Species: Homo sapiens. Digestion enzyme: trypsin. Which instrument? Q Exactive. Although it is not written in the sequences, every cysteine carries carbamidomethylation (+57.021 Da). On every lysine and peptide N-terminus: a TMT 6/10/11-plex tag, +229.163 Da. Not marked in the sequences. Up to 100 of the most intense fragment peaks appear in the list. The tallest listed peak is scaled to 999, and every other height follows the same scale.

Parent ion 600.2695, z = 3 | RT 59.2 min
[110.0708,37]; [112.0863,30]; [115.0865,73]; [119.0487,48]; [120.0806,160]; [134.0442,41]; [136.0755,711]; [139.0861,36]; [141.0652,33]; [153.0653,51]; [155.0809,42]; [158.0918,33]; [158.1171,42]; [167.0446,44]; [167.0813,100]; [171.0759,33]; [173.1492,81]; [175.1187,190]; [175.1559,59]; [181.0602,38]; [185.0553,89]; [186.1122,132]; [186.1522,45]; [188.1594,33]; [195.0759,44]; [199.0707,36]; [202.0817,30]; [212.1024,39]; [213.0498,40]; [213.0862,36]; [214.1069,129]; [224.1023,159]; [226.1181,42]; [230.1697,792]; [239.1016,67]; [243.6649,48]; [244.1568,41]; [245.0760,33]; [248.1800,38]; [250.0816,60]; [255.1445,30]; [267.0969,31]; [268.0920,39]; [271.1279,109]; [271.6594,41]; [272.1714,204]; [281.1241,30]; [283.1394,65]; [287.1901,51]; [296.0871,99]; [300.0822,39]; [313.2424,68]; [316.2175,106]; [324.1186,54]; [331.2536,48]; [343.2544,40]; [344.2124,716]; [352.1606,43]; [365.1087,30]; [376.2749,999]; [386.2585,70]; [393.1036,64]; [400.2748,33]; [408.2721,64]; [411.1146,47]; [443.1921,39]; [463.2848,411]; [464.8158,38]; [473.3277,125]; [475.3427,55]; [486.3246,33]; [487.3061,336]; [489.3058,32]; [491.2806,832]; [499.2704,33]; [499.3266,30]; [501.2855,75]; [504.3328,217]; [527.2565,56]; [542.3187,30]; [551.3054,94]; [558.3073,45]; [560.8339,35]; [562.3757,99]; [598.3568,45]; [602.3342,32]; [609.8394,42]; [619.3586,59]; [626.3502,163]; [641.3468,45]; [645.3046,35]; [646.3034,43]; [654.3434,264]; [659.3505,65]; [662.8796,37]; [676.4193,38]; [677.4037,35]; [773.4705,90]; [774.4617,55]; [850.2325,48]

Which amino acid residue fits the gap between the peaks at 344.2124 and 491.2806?
Here the gap is 147.0682, a match for phenylalanine (F) with its residue mass of 147.0684.

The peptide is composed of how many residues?
It contains 10 residues.

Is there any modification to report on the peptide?
Yes, the peptide bears phosphorylation on S5.

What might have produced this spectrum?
{"NFYES(+79.97)DDDQK": 0.99}

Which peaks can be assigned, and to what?
376.2749 -> y1; 504.3328 -> y2; 619.3586 -> y3; 344.2124 -> b1; 491.2806 -> b2; 654.3434 -> b3; 486.3246 -> y2-H2O; 487.3061 -> y2-NH3; 244.1568 -> y2-NH3^2; 602.3342 -> y3-NH3; 316.2175 -> a1; 463.2848 -> a2; 626.3502 -> a3; 120.0806 -> immonium F; 136.0755 -> immonium Y; 230.1697 -> tag ion

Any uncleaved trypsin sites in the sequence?
Missed cleavages: none.

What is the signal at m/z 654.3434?
The peak at m/z 654.3434 is b3: the first 3 residues (NFY), charge 1+.